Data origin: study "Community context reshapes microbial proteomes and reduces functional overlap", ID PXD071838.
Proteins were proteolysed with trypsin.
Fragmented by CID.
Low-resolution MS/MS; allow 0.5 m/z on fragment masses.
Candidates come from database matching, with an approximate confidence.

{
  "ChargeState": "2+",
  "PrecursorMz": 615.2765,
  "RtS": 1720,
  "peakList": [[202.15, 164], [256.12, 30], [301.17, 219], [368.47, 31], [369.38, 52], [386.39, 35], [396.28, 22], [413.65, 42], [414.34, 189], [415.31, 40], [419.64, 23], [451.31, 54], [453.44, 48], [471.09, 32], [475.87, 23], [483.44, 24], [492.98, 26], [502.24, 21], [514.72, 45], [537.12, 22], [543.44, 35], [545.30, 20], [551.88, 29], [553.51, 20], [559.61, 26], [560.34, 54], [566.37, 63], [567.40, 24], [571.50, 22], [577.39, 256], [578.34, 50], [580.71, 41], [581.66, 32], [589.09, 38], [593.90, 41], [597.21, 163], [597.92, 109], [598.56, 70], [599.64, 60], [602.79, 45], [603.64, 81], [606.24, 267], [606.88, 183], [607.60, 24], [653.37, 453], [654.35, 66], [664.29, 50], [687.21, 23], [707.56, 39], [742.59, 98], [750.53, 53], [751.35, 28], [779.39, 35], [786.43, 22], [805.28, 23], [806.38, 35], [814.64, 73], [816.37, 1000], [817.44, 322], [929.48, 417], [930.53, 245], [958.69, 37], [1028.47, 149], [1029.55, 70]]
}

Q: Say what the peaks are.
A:
m/z 451.31: y3 +M(ox)ER
m/z 566.37: y4 +D
m/z 653.37: y5 +S
m/z 816.37: y6 +Y
m/z 929.48: y7 +I
m/z 1028.47: y8 +V
m/z 202.15: b2 +SN
m/z 301.17: b3 +V
m/z 414.34: b4 +I
m/z 577.39: b5 +Y
m/z 779.39: b7 +SD
m/z 396.28: b4-H2O
m/z 560.34: b5-NH3
m/z 386.39: a4
m/z 606.24: precursor-H2O 2+
m/z 415.31: b4 M+1
m/z 567.40: y4 M+1
m/z 578.34: b5 M+1
m/z 654.35: y5 M+1
m/z 817.44: y6 M+1
m/z 930.53: y7 M+1
m/z 1029.55: y8 M+1

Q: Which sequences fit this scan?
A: SNVIYSDM(ox)ER (near certain)

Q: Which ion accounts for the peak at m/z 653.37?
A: The signal at m/z 653.37 is annotated y5: the last 5 residues (SDMER), charge 1+.

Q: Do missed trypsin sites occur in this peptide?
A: No missed cleavages.

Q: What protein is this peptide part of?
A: alpha-L-rhamnosidase (SAMN02745229_01131, A0A1M5WRS6, Butyrivibrio fibrisolvens), residues 395 to 404.

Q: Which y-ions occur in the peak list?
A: y3, y4, y5, y6, y7 and y8.